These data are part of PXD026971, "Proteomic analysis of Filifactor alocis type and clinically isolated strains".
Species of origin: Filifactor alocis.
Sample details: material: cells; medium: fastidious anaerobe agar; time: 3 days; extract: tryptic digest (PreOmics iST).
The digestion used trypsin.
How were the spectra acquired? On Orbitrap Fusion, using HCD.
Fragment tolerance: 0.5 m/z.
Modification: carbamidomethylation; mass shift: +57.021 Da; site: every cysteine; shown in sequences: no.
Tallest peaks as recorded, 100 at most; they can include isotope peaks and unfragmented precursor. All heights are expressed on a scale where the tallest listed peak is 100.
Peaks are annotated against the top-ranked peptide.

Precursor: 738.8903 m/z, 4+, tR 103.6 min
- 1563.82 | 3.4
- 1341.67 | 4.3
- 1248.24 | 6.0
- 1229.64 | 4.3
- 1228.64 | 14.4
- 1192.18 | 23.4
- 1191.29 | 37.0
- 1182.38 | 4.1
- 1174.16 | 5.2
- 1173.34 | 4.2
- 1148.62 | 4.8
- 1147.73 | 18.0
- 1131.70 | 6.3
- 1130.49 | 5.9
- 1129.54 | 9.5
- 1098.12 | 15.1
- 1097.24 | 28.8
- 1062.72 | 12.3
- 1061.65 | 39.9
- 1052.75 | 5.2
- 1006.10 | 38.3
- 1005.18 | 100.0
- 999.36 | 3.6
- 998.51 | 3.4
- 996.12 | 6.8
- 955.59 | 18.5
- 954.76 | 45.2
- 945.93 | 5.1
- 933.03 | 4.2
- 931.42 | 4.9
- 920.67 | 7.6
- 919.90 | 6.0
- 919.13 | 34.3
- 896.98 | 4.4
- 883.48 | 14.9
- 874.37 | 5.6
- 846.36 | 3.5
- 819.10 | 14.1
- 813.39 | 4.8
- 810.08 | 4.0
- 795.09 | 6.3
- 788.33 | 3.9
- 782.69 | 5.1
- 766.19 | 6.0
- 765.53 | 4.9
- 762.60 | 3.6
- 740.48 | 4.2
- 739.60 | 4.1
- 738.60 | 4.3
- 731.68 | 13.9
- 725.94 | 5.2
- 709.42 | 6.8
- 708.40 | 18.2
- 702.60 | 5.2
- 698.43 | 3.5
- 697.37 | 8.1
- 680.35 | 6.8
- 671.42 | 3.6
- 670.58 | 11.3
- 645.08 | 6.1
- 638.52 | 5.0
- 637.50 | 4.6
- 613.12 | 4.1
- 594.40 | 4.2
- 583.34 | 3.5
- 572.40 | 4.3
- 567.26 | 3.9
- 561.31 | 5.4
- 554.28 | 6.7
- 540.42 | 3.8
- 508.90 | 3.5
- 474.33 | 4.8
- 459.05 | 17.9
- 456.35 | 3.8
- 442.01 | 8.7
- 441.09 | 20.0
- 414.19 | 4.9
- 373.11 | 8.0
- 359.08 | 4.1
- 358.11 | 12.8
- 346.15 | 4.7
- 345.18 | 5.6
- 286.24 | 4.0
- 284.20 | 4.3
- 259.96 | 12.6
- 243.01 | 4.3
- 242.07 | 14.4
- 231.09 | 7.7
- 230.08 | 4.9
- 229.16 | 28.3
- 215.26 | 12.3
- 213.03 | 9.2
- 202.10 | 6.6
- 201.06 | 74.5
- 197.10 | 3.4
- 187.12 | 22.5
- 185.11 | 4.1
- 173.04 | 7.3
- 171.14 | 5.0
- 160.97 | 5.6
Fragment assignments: y7+ (697.37), y10+ (998.51), y11+ (1129.54), y12+ (1228.64), y13+ (1341.67), y16++ (819.10), y17++ (883.48), y18++ (919.13), y19++ (954.76), y20++ (1005.18), y20+++ (670.58), y21++ (1061.65), y21+++ (708.40), y22++ (1097.24), y23++ (1147.73), y24++ (1191.29), b2+ (229.16), b3+ (358.11), b5+ (572.40), y7-NH3+ (680.35), b5-H2O+ (554.28), b8-H2O+ (813.39), a2+ (201.06), b4-H2O+ or y5-H2O+ (441.09), b4+ or y5+ (459.05), y22+++ or y14-NH3++ (731.68), b3+ isotope (359.08), y7+ isotope (698.43), y11+ isotope (1130.49), y12+ isotope (1229.64)
Match: DLETISTAITAAETGHLVMSTLHTIGAAK [95%]
Intensity explained: 56%; Bond coverage: 16 of 28; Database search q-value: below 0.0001; Residues whose order the peaks leave open: D1-L2, T4-I5, T14-H16, S20-L22, H23-K29